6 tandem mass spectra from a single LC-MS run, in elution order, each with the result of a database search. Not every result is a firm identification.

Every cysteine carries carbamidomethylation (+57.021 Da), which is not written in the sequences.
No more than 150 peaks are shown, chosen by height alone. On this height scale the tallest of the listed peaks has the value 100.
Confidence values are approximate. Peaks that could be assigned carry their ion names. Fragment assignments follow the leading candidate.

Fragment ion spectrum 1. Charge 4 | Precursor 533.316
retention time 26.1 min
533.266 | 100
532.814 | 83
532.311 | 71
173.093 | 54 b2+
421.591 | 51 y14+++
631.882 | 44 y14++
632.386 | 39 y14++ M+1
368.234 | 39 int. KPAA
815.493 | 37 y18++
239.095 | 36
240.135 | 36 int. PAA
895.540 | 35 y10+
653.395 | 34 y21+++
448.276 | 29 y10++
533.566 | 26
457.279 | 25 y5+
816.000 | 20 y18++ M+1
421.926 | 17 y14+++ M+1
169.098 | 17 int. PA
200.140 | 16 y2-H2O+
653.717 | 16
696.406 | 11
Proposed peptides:
1. TAAEKPAAKPAAKPAAAKPAAAK, 0.60

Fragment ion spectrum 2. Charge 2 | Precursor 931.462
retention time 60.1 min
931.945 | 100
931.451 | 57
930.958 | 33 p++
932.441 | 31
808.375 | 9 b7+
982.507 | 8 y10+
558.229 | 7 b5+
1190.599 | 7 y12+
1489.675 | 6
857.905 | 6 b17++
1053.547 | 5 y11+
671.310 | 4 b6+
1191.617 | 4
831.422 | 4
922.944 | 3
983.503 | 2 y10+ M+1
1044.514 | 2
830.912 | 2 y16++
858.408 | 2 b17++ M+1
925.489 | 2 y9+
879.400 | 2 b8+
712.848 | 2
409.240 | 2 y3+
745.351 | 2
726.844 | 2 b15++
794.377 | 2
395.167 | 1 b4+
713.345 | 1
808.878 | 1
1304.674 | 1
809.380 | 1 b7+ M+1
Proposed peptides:
1. AEHGYIHAGPPGAGHYVK selected as M+1, 0.99

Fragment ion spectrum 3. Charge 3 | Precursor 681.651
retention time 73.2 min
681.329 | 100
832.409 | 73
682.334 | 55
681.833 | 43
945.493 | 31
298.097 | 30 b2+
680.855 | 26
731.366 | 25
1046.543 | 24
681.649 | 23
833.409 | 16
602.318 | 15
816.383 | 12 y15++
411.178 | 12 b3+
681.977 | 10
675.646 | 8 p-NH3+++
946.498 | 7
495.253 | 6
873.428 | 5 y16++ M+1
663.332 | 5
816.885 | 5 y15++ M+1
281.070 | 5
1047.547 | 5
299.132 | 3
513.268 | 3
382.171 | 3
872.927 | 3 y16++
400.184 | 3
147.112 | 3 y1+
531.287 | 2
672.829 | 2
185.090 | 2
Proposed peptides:
1. CHIACEDTSHQAIASTLK selected as M+1, 0.60

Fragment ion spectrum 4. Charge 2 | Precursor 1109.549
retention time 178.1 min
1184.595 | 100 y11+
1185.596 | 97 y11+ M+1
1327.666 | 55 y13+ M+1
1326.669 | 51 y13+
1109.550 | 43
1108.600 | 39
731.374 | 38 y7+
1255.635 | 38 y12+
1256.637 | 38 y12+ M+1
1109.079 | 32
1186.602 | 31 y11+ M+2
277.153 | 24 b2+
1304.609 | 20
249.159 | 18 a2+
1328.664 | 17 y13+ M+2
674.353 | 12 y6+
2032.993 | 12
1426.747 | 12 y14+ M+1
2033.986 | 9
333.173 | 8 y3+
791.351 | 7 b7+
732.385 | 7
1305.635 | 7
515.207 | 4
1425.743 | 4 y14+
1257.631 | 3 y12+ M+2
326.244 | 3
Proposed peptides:
1. LYVGDDQVAAPDQLGPMLDAK selected as M+2, 0.90

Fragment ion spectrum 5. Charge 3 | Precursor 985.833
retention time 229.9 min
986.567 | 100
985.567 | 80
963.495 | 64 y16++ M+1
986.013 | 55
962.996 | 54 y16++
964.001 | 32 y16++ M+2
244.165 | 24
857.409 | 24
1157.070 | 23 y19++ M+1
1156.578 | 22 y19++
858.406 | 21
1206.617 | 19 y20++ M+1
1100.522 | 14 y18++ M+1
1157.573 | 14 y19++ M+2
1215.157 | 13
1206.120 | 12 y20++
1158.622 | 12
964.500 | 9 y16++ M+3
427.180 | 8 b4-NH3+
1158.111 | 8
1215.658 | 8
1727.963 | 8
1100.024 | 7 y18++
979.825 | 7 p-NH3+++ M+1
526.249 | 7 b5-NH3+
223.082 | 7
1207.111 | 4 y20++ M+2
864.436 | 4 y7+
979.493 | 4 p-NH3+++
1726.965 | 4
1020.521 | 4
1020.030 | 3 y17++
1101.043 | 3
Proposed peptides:
1. QSLDVVLCNPPFHQQQVVGDFLAWR selected as M+2, 0.90

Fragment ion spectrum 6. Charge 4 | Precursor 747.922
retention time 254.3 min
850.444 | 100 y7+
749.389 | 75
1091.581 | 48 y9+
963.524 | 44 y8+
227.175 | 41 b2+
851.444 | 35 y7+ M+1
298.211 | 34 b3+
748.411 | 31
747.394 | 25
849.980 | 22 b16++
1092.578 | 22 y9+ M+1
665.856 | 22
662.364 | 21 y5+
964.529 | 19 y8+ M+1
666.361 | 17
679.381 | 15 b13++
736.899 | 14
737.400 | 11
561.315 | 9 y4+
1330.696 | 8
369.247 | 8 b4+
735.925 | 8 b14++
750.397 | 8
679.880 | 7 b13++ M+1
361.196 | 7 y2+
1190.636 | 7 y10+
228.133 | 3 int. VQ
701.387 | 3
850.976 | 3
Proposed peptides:
1. LLAAPVQHLQGTQLLDVVQLTSTSLWR selected as M+1, 0.99

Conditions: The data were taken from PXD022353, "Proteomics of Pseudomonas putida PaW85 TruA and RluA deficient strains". Sample origin: Pseudomonas putida KT2440. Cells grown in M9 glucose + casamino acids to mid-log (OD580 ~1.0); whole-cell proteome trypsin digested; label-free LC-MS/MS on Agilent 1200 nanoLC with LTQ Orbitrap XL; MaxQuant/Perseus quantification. Recorded for this sample: strain: PaW85 (KT2440 isogenic); material: whole cells; genotype: rluA deletion; medium: M9 glucose + casamino acids; time: mid-log phase. Cleavage enzyme: trypsin. Instrument: LTQ Orbitrap XL.